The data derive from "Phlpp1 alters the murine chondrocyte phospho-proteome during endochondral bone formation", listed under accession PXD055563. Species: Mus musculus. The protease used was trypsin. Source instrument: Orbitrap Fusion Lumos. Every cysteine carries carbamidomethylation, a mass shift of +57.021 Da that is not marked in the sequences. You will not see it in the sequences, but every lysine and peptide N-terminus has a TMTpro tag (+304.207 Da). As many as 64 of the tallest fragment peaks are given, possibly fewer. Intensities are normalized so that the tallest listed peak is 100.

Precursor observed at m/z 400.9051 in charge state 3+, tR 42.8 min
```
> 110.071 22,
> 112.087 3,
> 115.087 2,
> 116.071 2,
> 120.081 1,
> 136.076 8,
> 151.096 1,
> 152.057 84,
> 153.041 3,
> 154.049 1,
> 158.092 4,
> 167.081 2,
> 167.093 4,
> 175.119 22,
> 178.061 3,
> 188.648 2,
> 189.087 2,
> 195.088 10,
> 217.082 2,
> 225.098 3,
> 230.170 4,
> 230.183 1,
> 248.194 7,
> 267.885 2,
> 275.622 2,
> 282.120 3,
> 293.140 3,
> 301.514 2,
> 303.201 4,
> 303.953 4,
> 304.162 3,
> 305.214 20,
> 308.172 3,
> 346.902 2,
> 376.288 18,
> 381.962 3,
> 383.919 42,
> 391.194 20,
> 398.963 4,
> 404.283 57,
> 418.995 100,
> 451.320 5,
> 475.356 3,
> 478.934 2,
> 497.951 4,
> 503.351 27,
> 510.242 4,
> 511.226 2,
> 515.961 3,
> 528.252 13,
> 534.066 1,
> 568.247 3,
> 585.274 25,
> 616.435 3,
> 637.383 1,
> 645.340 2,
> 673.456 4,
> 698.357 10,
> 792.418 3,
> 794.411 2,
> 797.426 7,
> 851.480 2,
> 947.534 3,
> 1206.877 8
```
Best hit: VVLGHSER - 99%
Error: -1.0 ppm | Explained intensity: 48% | Backbone bonds with an ion: 7 of 7 | Observed mass: 1199.693 Da | Cleavage: one end was not made by the enzyme | Order taken from the database: none
Peak assignments:
Imm-H: 110.071
Imm-R-NH3: 112.087
y(1)-NH3: 158.092
int(GH-CO): 167.093
y(1): 175.119
int(SE-CO): 189.087
int(GH): 195.088
int(SE): 217.082
int(HS): 225.098
int(GHS): 282.120
y(5)(2+): 293.140
y(2): 304.162
intact tag: 305.214
int(LGH): 308.172
a(1): 376.288
y(3): 391.194
b(1): 404.283
a(2): 475.356
b(2): 503.351
y(4)-H2O: 510.242
y(4)-NH3: 511.226
y(4): 528.252
y(5)-NH3: 568.247
y(5): 585.274
b(3): 616.435
b(4): 673.456
y(6): 698.357
y(7): 797.426